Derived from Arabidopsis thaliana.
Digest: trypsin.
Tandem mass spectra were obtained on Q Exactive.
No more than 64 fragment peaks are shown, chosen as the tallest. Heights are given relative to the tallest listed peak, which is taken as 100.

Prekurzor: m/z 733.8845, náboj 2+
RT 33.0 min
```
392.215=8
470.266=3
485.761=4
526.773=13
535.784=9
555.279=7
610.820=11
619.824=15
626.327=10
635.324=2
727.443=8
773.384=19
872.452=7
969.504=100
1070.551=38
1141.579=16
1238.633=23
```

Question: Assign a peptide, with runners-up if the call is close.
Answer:
#1 DLPATPVFAYGTSK [0.99]

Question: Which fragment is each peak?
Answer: y4 392.215, y10-H2O++ 526.773, y10++ 535.784, y5 555.279, y12-H2O++ 610.820, y12++ 619.824, internal-PVFAYG 635.324, y7 773.384, y8 872.452, y9 969.504, y10 1070.551, y11 1141.579, y12 1238.633